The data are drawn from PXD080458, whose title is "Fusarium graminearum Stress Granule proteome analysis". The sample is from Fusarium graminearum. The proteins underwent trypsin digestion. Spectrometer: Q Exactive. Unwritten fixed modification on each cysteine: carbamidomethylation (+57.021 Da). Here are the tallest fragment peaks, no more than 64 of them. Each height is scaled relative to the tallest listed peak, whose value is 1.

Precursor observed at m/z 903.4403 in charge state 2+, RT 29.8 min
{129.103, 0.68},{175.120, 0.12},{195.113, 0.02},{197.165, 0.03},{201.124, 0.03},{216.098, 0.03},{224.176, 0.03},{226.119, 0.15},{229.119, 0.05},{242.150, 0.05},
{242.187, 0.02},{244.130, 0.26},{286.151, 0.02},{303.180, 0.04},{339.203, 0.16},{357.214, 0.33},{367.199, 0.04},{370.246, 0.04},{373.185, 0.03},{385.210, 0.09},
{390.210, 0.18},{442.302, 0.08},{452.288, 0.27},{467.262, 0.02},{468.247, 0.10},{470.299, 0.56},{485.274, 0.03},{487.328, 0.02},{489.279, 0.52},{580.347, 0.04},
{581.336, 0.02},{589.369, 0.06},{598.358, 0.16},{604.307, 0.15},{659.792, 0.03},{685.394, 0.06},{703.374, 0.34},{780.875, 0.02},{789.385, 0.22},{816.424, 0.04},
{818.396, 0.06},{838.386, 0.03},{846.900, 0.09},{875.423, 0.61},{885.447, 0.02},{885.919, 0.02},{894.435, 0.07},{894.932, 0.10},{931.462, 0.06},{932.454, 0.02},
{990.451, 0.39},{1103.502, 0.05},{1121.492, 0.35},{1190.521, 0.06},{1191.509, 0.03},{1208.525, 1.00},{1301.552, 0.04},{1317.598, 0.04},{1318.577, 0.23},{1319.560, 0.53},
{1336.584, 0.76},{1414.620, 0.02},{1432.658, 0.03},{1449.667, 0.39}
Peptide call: IDKIQSMDGDVDVSQR (firm)
Modifications: none | Calculated mass: 1804.8625 Da | Explained intensity: 86% | Order not shown by the fragments: none
Peak annotations:
1208.525 y11+
1336.584 y12+
875.423 y8+
470.299 b4+
1319.560 y12-NH3+
489.279 y4+
990.451 y9+
1449.667 y13+
1121.492 y10+
703.374 y6+
357.214 b3+
452.288 b4-H2O+
244.130 DK internal
1318.577 y12-H2O+
789.385 y14++
390.210 y3+
598.358 b5+
339.203 b3-H2O+
604.307 y5+
175.120 y1+
894.932 precursor-NH3++
846.900 y15++
442.302 a4+
894.435 precursor-H2O++
818.396 y7+
1190.521 y11-H2O+
931.462 b8+
685.394 b6+
229.119 b2+
242.150 IQ internal
1103.502 b10+
1317.598 b12+
816.424 b7+
370.246 KIQ internal
303.180 y2+
580.347 b5-H2O+
373.185 y3-NH3+
216.098 QS internal
485.274 DKIQ internal
838.386 y15-NH3++
1191.509 y11-NH3+
201.124 a2+
659.792 y12-H2O++
581.336 b5-NH3+
780.875 y14-NH3++
286.151 y2-NH3+
242.187 KI internal